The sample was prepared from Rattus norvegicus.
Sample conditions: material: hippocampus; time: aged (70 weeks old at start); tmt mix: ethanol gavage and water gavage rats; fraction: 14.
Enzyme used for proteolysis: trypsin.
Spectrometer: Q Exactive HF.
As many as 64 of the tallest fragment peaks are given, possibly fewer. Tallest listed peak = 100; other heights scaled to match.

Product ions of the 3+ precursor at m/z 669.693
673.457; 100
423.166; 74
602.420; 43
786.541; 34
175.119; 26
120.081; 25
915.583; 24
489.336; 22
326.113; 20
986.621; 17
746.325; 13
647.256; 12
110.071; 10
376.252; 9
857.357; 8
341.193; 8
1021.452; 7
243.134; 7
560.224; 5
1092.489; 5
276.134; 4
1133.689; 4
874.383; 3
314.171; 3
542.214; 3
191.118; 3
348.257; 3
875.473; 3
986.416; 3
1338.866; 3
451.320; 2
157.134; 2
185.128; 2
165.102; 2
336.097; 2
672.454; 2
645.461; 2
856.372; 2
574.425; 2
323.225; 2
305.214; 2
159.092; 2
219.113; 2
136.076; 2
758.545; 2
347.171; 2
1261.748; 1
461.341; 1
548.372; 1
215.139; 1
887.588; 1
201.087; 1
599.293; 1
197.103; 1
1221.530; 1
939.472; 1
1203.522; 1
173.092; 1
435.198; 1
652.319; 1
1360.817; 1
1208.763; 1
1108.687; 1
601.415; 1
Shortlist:
  (tmtpro)-ALLALEAFQVSHPC(triox)R (high, 90%)
Modified residues: a TMTpro tag on the N-terminus and trioxidation on C14
Molecular formula: C82[13C]7H144N22[15N]2O26S
Matched intensity: 93%
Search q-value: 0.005
Source protein: Maleylacetoacetate isomerase (Gstz1, P57113)
Protein positions: 192-206
Organism: Rattus norvegicus
Neutral mass: 2006.057 Da
Annotation: 175.119 (y1); 326.113 (y2); 423.166 (y3); 560.224 (y4); 647.256 (y5); 746.325 (y6); 874.383 (y7); 1021.452 (y8); 1092.489 (y9); 1221.530 (y10); 376.252 (b1); 489.336 (b2); 602.420 (b3); 673.457 (b4); 786.541 (b5); 915.583 (b6); 986.621 (b7); 1133.689 (b8); 1261.748 (b9); 1360.817 (b10); 542.214 (y4-H2O); 856.372 (y7-H2O); 857.357 (y7-NH3); 1203.522 (y10-H2O); 348.257 (a1); 461.341 (a2); 574.425 (a3); 645.461 (a4); 758.545 (a5); 887.588 (a6); 157.134 (int LA-CO); 173.092 (int EA-CO); 185.128 (int LA); 191.118 (int AF-CO); 201.087 (int EA); 215.139 (int LE-CO); 219.113 (int AF); 243.134 (int LE); 276.134 (int FQ); 314.171 (int ALE); 347.171 (int AFQ); 110.071 (imm(H)); 120.081 (imm(F)); 305.214 (intact tag)